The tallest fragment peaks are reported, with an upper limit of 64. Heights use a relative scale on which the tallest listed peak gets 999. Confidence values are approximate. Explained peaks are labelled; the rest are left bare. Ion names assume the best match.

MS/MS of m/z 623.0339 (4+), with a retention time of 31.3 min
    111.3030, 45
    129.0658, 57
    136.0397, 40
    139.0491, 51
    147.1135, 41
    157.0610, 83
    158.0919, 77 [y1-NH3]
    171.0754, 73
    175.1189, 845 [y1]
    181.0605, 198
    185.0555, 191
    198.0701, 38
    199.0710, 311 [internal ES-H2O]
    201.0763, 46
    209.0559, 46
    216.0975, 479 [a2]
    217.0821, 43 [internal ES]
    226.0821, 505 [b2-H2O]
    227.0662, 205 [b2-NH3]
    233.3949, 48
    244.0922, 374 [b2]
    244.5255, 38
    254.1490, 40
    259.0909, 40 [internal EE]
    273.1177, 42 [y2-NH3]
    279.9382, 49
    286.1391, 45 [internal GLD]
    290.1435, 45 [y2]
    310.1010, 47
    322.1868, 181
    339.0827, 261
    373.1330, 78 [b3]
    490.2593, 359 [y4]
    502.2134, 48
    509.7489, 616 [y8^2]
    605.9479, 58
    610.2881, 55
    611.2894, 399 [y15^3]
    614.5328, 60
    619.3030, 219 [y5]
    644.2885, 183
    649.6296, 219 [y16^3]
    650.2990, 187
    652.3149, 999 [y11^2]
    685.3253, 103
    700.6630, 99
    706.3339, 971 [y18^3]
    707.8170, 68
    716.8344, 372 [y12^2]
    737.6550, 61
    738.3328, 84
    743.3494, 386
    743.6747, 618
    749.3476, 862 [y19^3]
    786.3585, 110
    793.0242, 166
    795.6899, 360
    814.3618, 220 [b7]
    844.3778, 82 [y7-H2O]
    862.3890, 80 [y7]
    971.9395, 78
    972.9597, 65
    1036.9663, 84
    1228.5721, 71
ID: NEEGLDRNEEGLDRNEESLDR - near certain
Mods: none
Chemical formula: C97H157N33O44
Theoretical neutral mass: 2488.1062 Da
Protein: A-kinase anchor protein 1, mitochondrial (AKAP1, Q92667)
Location: 313-333
Observed mass: 2488.106 Da

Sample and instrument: Taxonomy: Homo sapiens. Digest: trypsin. The experiment used HCD for fragmentation.